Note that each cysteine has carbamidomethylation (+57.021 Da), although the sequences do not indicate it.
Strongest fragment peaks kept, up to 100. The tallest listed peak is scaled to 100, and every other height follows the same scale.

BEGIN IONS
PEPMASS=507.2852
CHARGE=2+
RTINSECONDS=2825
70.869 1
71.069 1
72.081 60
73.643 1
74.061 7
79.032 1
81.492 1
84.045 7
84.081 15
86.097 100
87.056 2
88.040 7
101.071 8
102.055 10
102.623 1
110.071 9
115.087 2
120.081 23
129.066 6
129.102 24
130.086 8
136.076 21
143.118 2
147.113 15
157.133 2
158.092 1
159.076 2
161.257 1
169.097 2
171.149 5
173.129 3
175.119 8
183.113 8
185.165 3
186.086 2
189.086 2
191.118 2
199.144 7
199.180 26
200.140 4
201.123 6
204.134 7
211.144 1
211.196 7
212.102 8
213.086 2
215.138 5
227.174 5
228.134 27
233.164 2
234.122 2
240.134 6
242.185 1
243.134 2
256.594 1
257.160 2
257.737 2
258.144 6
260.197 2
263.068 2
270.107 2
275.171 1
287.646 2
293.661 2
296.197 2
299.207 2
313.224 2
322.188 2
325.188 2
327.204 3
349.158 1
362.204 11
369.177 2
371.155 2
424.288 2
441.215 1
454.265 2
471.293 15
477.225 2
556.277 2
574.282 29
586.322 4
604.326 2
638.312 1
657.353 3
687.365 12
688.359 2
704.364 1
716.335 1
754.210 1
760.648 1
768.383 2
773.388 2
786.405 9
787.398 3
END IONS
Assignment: QVVIDPSQK
ID confidence: 98%
Modified residues: none | Calculated mass: 1012.5553 Da | Precursor mass error: +0.5 ppm | Cleavages seen: 6 of 8 | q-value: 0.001 | Precursor neutral mass: 1012.556 Da | Order not shown by the fragments: Q1-V2, D5-P6
What each peak is:
m/z 86.10: immonium L/I
m/z 72.08: immonium V
m/z 574.28: y(5)
m/z 228.13: b(2)
m/z 129.10: y(1)-H2O
m/z 84.08: immonium K-NH3
m/z 147.11: y(1)
m/z 687.37: y(6)
m/z 362.20: y(3)
m/z 130.09: y(1)-NH3
m/z 101.07: a(1)
m/z 199.14: VV internal
m/z 88.04: immonium D
m/z 84.05: immonium Q-NH3
m/z 258.14: y(2)-NH3
m/z 171.15: VV-CO internal
m/z 200.14: a(2)
m/z 327.20: b(3)
m/z 299.21: a(3)
m/z 556.28: y(5)-H2O
m/z 287.65: y(5)++
m/z 213.09: DP internal
m/z 688.36: y(6) M+1
m/z 257.16: y(2)-H2O
m/z 275.17: y(2)

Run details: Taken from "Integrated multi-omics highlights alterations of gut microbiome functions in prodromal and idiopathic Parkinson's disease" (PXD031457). Recorded for this sample: organism: human gut metagenome; material: feces. Proteolysis: trypsin. Spectra were acquired on Q Exactive HF.